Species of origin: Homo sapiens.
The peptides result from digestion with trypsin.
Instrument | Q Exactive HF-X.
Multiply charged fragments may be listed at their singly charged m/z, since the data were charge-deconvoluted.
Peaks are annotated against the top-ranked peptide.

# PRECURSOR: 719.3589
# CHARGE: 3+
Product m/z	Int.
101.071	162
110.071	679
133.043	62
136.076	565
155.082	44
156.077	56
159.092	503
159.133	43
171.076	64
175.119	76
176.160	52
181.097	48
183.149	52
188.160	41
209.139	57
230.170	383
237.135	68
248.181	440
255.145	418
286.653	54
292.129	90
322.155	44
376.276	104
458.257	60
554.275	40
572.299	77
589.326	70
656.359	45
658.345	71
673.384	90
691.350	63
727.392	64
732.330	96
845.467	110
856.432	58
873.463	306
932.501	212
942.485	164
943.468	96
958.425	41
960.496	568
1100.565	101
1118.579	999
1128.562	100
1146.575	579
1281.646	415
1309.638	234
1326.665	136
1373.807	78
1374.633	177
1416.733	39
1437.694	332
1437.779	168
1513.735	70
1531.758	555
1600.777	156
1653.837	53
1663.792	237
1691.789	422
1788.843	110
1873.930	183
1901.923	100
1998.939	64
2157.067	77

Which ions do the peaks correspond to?
y2+ (255.145); b2+ (458.257); b3+ (572.299); b4+ (732.330); b6+ (958.425); b7++ (658.345); b8+ (1416.733); b9+ (1531.758); b10+ (1691.789); b11+ (1788.843); b12+ (1901.923); y2-H2O+ (237.135); b9-H2O+ (1513.735); a10+ (1663.792); a12+ (1873.930); imm H (110.071); imm C(cam) (133.043); intact tag (230.170)

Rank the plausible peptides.
[TMT6plex]-NNNC[Carbamidomethyl]PEK[TMT6plex]TDC[Carbamidomethyl]PIHV
Match confidence: near certain, 99%

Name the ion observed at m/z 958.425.
mz=958.425; ion=b6+; description=the first 6 residues (NNNCPE), charge 1+

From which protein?
Collagen alpha-2(VI) chain (COL6A2, P12110), residues 34 to 47.

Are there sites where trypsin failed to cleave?
Yes, 1: after K7.